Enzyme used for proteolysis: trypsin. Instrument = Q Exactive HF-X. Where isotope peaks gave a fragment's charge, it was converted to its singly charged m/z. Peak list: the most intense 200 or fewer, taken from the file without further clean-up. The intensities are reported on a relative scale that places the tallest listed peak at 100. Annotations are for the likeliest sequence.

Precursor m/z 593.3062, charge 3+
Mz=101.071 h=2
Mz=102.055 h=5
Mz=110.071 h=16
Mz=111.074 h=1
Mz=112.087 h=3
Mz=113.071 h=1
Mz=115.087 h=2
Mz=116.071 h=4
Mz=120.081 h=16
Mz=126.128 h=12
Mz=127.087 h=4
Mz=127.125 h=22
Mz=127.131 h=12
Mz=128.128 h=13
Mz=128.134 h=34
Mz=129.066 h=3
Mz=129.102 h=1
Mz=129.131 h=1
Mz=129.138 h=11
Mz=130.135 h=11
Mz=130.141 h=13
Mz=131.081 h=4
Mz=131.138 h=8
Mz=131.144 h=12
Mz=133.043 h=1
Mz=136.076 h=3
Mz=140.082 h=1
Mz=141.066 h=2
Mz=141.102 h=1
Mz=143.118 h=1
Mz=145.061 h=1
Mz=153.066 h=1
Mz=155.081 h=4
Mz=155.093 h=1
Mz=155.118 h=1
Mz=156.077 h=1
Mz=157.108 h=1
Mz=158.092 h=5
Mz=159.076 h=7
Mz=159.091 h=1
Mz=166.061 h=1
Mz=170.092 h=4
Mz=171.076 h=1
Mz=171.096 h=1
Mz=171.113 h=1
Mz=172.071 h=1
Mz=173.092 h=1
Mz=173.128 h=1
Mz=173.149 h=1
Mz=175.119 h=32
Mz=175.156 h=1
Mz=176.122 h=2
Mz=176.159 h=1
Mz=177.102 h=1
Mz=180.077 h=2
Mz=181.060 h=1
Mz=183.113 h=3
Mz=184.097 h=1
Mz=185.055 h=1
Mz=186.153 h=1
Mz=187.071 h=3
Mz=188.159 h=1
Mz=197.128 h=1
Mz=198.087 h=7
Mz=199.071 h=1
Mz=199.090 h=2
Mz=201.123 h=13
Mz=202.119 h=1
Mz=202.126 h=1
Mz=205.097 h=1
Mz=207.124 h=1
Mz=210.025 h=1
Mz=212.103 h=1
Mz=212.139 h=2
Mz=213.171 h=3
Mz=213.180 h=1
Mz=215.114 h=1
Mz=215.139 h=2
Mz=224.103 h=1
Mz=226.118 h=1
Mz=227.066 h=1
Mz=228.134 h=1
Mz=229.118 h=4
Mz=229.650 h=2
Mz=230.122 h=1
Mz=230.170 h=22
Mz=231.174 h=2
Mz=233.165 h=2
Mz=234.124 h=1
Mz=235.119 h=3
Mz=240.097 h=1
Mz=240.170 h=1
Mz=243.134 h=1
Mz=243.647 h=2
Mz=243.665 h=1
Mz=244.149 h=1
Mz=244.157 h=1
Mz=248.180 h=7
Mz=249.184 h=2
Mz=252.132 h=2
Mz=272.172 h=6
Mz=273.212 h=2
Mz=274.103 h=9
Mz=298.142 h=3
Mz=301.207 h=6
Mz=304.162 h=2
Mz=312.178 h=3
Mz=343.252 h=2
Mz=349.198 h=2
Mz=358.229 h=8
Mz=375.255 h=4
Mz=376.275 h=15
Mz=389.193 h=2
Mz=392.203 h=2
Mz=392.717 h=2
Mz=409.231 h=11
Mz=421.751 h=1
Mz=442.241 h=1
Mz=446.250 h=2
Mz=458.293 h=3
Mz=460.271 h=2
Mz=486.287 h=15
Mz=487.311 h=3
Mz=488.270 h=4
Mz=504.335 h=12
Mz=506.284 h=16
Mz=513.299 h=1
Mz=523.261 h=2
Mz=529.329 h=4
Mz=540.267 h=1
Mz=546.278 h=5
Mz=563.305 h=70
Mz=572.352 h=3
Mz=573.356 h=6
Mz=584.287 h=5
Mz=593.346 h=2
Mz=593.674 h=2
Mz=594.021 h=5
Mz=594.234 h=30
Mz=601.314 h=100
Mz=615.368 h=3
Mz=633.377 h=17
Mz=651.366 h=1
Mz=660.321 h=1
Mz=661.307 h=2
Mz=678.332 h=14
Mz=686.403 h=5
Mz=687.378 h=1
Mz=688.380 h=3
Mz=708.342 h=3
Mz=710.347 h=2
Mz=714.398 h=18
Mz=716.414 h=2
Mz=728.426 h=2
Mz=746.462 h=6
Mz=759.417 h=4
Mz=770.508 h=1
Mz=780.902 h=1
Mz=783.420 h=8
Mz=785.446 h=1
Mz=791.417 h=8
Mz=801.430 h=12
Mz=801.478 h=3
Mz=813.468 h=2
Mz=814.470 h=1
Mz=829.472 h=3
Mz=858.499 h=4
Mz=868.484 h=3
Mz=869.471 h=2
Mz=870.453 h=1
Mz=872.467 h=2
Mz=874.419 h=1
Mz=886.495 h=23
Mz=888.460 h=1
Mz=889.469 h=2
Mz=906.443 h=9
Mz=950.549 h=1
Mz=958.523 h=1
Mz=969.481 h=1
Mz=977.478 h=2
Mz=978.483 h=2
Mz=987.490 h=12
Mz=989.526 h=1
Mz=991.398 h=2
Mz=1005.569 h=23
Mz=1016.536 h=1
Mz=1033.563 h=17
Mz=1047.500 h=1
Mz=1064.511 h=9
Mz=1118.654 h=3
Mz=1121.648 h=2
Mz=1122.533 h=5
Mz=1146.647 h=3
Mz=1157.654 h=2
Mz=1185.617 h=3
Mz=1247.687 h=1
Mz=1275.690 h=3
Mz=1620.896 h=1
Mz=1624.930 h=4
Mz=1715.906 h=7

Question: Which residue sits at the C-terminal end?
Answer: Arginine [R].

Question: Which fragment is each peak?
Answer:
mz,ion
175.119,y1
312.178,y2
409.231,y3
506.284,y4
563.305,y5
678.332,y6
791.417,y7
906.443,y8
977.478,y9
1064.511,y10
301.207,b1
358.229,b2
486.287,b3
601.314,b4
714.398,b5
801.430,b6
872.467,b7
987.490,b8
157.108,y1-H2O
158.092,y1-NH3
392.203,y3-NH3
488.270,y4-H2O
546.278,y5-NH3
660.321,y6-H2O
661.307,y6-NH3
584.287,b4-NH3
783.420,b6-H2O
969.481,b8-H2O
273.212,a1
458.293,a3
686.403,a5
127.087,int(GP-CO)
131.081,int(SA-CO)
141.066,int(SA-H2O)
155.081,int(GP)
159.076,int(SA)
173.128,int(IS-CO)
183.113,int(IS-H2O)
187.071,int(AD)
201.123,int(IS)
207.124,int(PH-CO)
229.118,int(DI)
235.119,int(PH)
252.132,int(GPP)
274.103,int(SAD)
389.193,int(GPPH)
101.071,immonium Q
110.071,immonium H
112.087,immonium R-NH3
230.170,cleaved tag
126.128,reporter ion
127.125,reporter ion
127.131,reporter ion
128.128,reporter ion
128.134,reporter ion
129.131,reporter ion
129.138,reporter ion
130.135,reporter ion
130.141,reporter ion
131.138,reporter ion
131.144,reporter ion
111.074,immonium H isotope
176.122,y1 isotope
202.126,int(IS) isotope
230.122,int(DI) isotope
231.174,cleaved tag isotope
978.483,y9 isotope

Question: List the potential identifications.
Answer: [TMT6plex]-AGQDISADLDGPPHR
Certainty: 99%
Other possibilities: none found

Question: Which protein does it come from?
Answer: Fatty acid 2-hydroxylase (FA2H, Q7L5A8), residues 54 to 68.